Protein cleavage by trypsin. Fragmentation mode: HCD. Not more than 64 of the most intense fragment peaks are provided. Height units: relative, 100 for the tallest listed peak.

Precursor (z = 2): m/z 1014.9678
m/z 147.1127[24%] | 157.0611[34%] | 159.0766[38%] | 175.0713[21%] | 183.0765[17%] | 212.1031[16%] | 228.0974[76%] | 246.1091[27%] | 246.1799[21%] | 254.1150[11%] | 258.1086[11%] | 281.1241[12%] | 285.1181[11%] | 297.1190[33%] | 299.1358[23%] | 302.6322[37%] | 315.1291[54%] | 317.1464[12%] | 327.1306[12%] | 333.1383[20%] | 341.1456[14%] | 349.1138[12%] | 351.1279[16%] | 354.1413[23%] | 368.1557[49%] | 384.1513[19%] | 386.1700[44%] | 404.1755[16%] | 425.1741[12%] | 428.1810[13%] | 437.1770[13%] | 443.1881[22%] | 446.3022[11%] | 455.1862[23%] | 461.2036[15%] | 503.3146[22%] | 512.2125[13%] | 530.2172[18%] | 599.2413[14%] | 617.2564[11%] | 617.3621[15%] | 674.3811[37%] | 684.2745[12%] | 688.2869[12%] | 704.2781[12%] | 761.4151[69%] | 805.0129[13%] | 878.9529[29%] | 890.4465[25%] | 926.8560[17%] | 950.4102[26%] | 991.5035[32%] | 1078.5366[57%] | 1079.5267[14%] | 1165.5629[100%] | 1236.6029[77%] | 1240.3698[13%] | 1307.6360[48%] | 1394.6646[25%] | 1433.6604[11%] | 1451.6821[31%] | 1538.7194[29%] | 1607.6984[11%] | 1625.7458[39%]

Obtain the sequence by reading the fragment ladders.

The precursor, m/z 1014.9678 with charge state 2+, has neutral mass 2027.921 Da.

In the y series, reading runs from the C-terminus and begins at water plus a proton (19.018):
y1 147.1127: +128.0949 = K
y2 246.1799: +99.0672 = V
y4 446.3022: +200.1223 = a gap that fits L/I + S, or T + V (order open)
y5 503.3146: +57.0124 = G
y6 617.3621: +114.0475 = N
y7 674.3811: +57.0190 = G
y8 761.4151: +87.0340 = S
y9 890.4465: +129.0314 = E
y10 991.5035: +101.0570 = T
y11 1078.5366: +87.0331 = S
y12 1165.5629: +87.0263 = S
y13 1236.6029: +71.0400 = A
y14 1307.6360: +71.0331 = A
y15 1394.6646: +87.0286 = S
y16 1451.6821: +57.0175 = G
y17 1538.7194: +87.0373 = S
y18 1625.7458: +87.0264 = S
From: last y ion; to: whole peptide (MH+); difference: 403.18 = a gap that this step does not resolve

b ladder from the N-terminus, baseline proton = 1.007:
b2 175.0713: +174.0640 = a gap consistent with S + S
b3 246.1091: +71.0378 = A
b4 333.1383: +87.0292 = S
b5 404.1755: +71.0372 = A

These singly charged ions give only part of the sequence: <174.0640>ASASSGSAASSTESGNG<200.1223>VK.

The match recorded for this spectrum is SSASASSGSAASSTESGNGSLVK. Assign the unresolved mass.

Gap 174.0640 -> SS (174.064)
Gap 200.1223 -> SL (200.116)
Total: 2027.924 Da calculated, 2027.921 Da from the precursor.

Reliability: almost certain, 99%
Ions assigned:
  147.11 y1
  157.06 b2-H2O
  159.08 internal-SA
  175.07 b2
  228.10 b3-H2O
  246.11 b3
  246.18 y2
  315.13 b4-H2O
  317.15 internal-SASA
  333.14 b4
  386.17 b5-H2O
  404.18 b5
  446.30 y4
  503.31 y5
  617.26 b8-H2O
  617.36 y6
  674.38 y7
  704.28 b9-H2O
  761.42 y8
  890.45 y9
  991.50 y10
  1078.54 y11
  1165.56 y12
  1236.60 y13
  1307.64 y14
  1394.66 y15
  1433.66 y16-H2O
  1451.68 y16
  1538.72 y17
  1625.75 y18